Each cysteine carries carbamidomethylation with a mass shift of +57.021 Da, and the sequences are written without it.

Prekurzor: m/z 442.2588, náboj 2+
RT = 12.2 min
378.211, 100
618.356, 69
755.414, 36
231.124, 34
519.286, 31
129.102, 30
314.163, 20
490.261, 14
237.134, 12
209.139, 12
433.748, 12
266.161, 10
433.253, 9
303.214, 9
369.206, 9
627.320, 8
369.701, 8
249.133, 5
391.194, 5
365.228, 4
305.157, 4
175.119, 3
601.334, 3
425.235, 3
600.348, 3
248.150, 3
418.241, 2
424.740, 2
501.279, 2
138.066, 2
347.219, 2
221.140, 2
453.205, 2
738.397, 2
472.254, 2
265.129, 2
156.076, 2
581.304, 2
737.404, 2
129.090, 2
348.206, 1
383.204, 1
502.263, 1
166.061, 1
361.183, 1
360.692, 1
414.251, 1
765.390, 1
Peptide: KHVTDRK - very strong, 99%
Chemical formula: C37H66N14O11
Theoretical neutral mass: 882.5035 Da
Precursor error: -0.6 ppm
Explained intensity: 77%
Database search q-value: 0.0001
Protein: Complement component C9 (A0A8C4F532)
Location: 422-428
Order taken from the database: none
Interpreted peaks:
378.211, 100 <y6++>
618.356, 69 <y5+>
755.414, 36 <y6+>
231.124, 34 <unknown>
519.286, 31 <y4+>
129.102, 30 <y1-H2O+>
314.163, 20 <unknown>
490.261, 14 <unknown>
237.134, 12 <internal-HV>
209.139, 12 <internal-HV-CO>
433.748, 12 <precursor-NH3++>
266.161, 10 <b2+>
433.253, 9 <precursor-H2O++>
303.214, 9 <y2+>
369.206, 9 <b6++>
627.320, 8 <unknown>
369.701, 8 <y6-NH3++>
249.133, 5 <b2-NH3+>
391.194, 5 <unknown>
365.228, 4 <b3+>
305.157, 4 <unknown>
175.119, 3 <unknown>
601.334, 3 <y5-NH3+>
425.235, 3 <unknown>
600.348, 3 <y5-H2O+>
248.150, 3 <b2-H2O+>
418.241, 2 <y3+>
424.740, 2 <unknown>
501.279, 2 <y4-H2O+>
138.066, 2 <unknown>
347.219, 2 <b3-H2O+>
221.140, 2 <unknown>
453.205, 2 <internal-HVTD>
738.397, 2 <unknown>
472.254, 2 <unknown>
265.129, 2 <unknown>
156.076, 2 <unknown>
581.304, 2 <b5+>
737.404, 2 <b6+>
129.090, 2 <unknown>
348.206, 1 <b3-NH3+>
383.204, 1 <unknown>
502.263, 1 <y4-NH3+>
166.061, 1 <unknown>
361.183, 1 <unknown>
360.692, 1 <b6-NH3++>
414.251, 1 <unknown>
765.390, 1 <unknown>

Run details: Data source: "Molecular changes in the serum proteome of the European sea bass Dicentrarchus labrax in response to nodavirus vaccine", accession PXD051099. The sample analysed here came from Dicentrarchus labrax. Sample details: material: blood serum. Protease: trypsin. Measurements were performed with Orbitrap Exploris 480 as the instrument.